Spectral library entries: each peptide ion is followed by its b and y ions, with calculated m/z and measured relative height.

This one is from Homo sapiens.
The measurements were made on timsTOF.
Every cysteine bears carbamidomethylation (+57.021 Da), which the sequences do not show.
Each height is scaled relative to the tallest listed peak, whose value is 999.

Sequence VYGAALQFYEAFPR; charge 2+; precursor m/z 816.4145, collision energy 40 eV
263.139; 424 (b2)
272.172; 999 (y2)
320.160; 668 (b3)
391.198; 517 (b4)
419.240; 736 (y3)
462.235; 838 (b5)
490.277; 478 (y4)
575.319; 482 (b6)
619.320; 599 (y5)
703.377; 327 (b7)
782.383; 468 (y6)
850.446; 292 (b8)
929.452; 940 (y7)
1013.509; 263 (b9)
1057.510; 760 (y8)
1142.552; 317 (b10)
1170.594; 682 (y9)
1213.589; 302 (b11)
1241.631; 156 (y10)
1312.668; 439 (y11)
1360.657; 234 (b12)
1369.690; 224 (y12)
1532.753; 351 (y13)

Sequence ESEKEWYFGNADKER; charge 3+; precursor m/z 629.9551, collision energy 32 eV
304.162; 364 (y2)
309.664; 353 (y5^2)
346.124; 191 (b3)
366.685; 288 (y6^2)
395.196; 702 (y7^2)
432.257; 229 (y3)
468.730; 743 (y8^2)
474.219; 115 (b4)
547.283; 338 (y4)
550.240; 82 (b8^2)
550.262; 423 (y9^2)
578.751; 400 (b9^2)
603.262; 264 (b5)
618.321; 435 (y5)
635.772; 338 (b10^2)
643.302; 288 (y10^2)
671.291; 71 (b11^2)
707.823; 294 (y11^2)
732.363; 264 (y6)
771.870; 435 (y12^2)
789.341; 156 (b6)
789.385; 999 (y7)
836.392; 247 (y13^2)
936.453; 220 (y8)
952.405; 226 (b7)
1099.473; 135 (b8)
1099.517; 141 (y9)
1156.495; 141 (b9)

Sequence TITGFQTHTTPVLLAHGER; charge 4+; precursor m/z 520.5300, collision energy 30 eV
249.625; 51 (y4^2)
285.143; 240 (y5^2)
316.187; 101 (b3)
341.685; 247 (y6^2)
361.183; 437 (y3)
398.227; 224 (y7^2)
447.761; 231 (y8^2)
496.288; 157 (y9^2)
498.242; 700 (y4)
520.277; 219 (b5)
569.279; 896 (y5)
665.865; 257 (y12^2)
682.363; 999 (y6)
716.389; 198 (y13^2)
795.447; 229 (y7)
853.952; 107 (y15^2)
886.442; 98 (b8)
894.516; 168 (y8)
991.568; 220 (y9)
1092.616; 136 (y10)
1185.590; 100 (b11)

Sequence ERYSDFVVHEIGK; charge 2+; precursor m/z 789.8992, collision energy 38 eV
317.218; 999 (y3)
446.261; 675 (y4)
781.457; 731 (y7)
1133.537; 333 (b9)
1262.580; 518 (b10)
1375.664; 500 (b11)

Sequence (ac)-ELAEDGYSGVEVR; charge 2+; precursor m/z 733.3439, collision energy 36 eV
285.145; 779 (b2)
356.182; 421 (b3)
403.230; 999 (y3)
485.224; 171 (b4)
502.298; 436 (y4)
559.320; 387 (y5)
600.251; 176 (b5)
646.352; 696 (y6)
657.273; 460 (b6)
809.415; 470 (y7)
820.336; 343 (b7)
866.437; 519 (y8)
981.464; 421 (y9)
1110.506; 240 (y10)
1181.543; 225 (y11)
1294.627; 235 (y12)

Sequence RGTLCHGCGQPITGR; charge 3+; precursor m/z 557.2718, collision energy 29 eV
272.166; 855 (y5^2)
333.188; 394 (y3)
363.179; 760 (b6^2)
391.690; 843 (b7^2)
428.262; 372 (b4)
471.705; 988 (b8^2)
473.232; 605 (y9^2)
500.216; 766 (b9^2)
541.762; 616 (y10^2)
543.325; 999 (y5)
564.245; 760 (b10^2)
588.292; 960 (b5)
669.314; 544 (b12^2)
671.383; 544 (y6)
725.351; 777 (b6)
728.405; 522 (y7)
782.373; 372 (b7)
888.436; 433 (y8)
945.457; 488 (y9)
999.425; 166 (b9)
1127.483; 333 (b10)